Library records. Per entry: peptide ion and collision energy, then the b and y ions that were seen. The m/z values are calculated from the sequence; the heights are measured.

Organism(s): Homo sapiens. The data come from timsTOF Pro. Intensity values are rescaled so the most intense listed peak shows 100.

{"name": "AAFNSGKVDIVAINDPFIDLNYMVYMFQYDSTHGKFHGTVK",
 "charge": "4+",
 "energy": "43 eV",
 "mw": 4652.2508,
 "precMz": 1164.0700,
 "peaks": {"551.7982": [100, "b11^2"], "587.3168": [12, "b12^2"], "643.8588": [56, "b13^2"], "758.3937": [32, "b15^2"], "806.9201": [52, "b16^2"], "880.4543": [29, "b17^2"], "890.4366": [8, "b9"], "1102.5891": [31, "b11"], "1173.6262": [35, "b12"], "1198.6327": [9, "y11"], "1220.0667": [26, "y20^2"], "1277.0881": [42, "y21^2"], "1286.7103": [9, "b13"], "1333.6301": [27, "y22^2"], "1391.1437": [46, "y23^2"], "1400.7533": [8, "b14"], "1447.6857": [69, "y24^2"], "1515.7802": [38, "b15"], "1521.2198": [38, "y25^2"], "1569.7462": [33, "y26^2"], "1627.2598": [22, "y27^2"], "1684.2811": [50, "y28^2"]}}

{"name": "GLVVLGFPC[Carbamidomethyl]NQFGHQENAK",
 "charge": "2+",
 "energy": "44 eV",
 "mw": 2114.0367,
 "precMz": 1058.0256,
 "peaks": {"332.1928": [61, "y3"], "369.2496": [29, "b4"], "482.3337": [34, "b5"], "539.3552": [35, "b6"], "589.2940": [79, "y5"], "686.4236": [100, "b7"], "783.3744": [84, "y7"], "930.4428": [53, "y8"], "1057.5499": [37, "b10"], "1058.5013": [35, "y9"], "1172.5443": [32, "y10"], "1429.6277": [42, "y12"], "1526.7573": [32, "b14"], "1576.6962": [61, "y13"], "1633.7177": [34, "y14"]}}

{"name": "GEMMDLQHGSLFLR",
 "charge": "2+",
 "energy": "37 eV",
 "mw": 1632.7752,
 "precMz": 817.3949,
 "peaks": {"318.1118": [32, "b3"], "435.2714": [39, "y3"], "449.1523": [78, "b4"], "548.3555": [40, "y4"], "564.1793": [23, "b5"], "635.3875": [30, "y5"], "677.2633": [24, "b6"], "692.4090": [100, "y6"], "805.3219": [33, "b7"], "829.4679": [61, "y7"], "942.3808": [8, "b8"], "957.5265": [25, "y8"], "999.4023": [60, "b9"], "1070.6106": [19, "y9"], "1185.6375": [8, "y10"], "1199.5183": [18, "b11"], "1316.6780": [22, "y11"], "1447.7185": [51, "y12"], "1459.6708": [29, "b13"]}}

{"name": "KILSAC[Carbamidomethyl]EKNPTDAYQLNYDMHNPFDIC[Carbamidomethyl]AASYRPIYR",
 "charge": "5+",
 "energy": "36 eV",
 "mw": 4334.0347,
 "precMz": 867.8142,
 "peaks": {"442.3024": [29, "b4"], "522.7789": [25, "b9^2"], "621.8292": [44, "b11^2"], "673.3702": [24, "b6"], "679.3427": [48, "b12^2"], "685.3559": [49, "y11^2"], "714.8612": [49, "b13^2"], "796.3929": [44, "b14^2"], "802.4128": [61, "b7"], "816.4036": [61, "y13^2"], "864.9299": [44, "y14^2"], "867.4835": [10, "y6"], "921.9514": [74, "y15^2"], "930.5077": [49, "b8"], "954.5156": [25, "y7"], "1044.5507": [38, "b9"], "1113.0308": [69, "b19^2"], "1113.5146": [45, "y18^2"], "1141.6034": [10, "b10"], "1178.5510": [100, "b20^2"], "1195.0463": [61, "y19^2"], "1547.2028": [83, "y25^2"]}}

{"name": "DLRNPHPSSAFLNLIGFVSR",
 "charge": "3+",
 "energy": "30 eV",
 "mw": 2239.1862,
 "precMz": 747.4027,
 "peaks": {"367.1906": [98, "b6^2"], "538.2676": [83, "b10^2"], "565.3093": [53, "y5"], "611.8018": [41, "b11^2"], "668.3439": [47, "b12^2"], "678.3933": [60, "y6"], "733.3740": [17, "b6"], "754.4170": [100, "y14^2"], "791.4774": [16, "y7"], "838.4493": [41, "b15^2"], "1018.6044": [55, "y9"], "1165.6729": [40, "y10"], "1335.6804": [50, "b12"]}}

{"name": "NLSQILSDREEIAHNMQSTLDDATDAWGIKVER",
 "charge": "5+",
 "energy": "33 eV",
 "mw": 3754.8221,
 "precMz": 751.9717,
 "peaks": {"228.1343": [93, "b2"], "315.1663": [52, "b3"], "403.2299": [73, "y3"], "443.2249": [82, "b4"], "444.2585": [62, "y7^2"], "479.7771": [64, "y8^2"], "531.3250": [29, "y4"], "537.2905": [49, "y9^2"], "556.3090": [49, "b5"], "587.8144": [56, "y10^2"], "623.3329": [59, "y11^2"], "644.4090": [52, "y5"], "669.3930": [60, "b6"], "701.4304": [74, "y6"], "738.3599": [38, "y13^2"], "845.4258": [100, "y15^2"], "887.5098": [27, "y7"], "926.4545": [86, "b16^2"], "952.9711": [36, "y17^2"], "958.5469": [30, "y8"], "990.4838": [12, "b17^2"], "1018.4913": [77, "y18^2"], "1073.5739": [42, "y9"], "1075.5128": [48, "y19^2"], "1144.0422": [45, "y20^2"], "1174.6215": [37, "y10"], "1179.5608": [25, "y21^2"], "1365.1454": [64, "y24^2"], "1398.7223": [15, "b12"]}}

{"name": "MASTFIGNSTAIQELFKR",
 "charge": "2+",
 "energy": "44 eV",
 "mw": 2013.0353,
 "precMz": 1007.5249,
 "peaks": {"303.2139": [50, "y2"], "391.1646": [89, "b4"], "450.2823": [25, "y3"], "538.2330": [70, "b5"], "563.3664": [11, "y4"], "651.3171": [48, "b6"], "692.4090": [26, "y5"], "708.3385": [49, "b7"], "820.4676": [100, "y6"], "822.3815": [40, "b8"], "909.4135": [65, "b9"], "933.5516": [60, "y7"], "1004.5887": [64, "y8"], "1010.4612": [11, "b10"], "1081.4983": [29, "b11"], "1105.6365": [80, "y9"], "1192.6685": [25, "y10"], "1306.7114": [49, "y11"], "1322.6409": [26, "b13"], "1363.7328": [83, "y12"], "1476.8169": [26, "y13"], "1623.8854": [14, "y14"]}}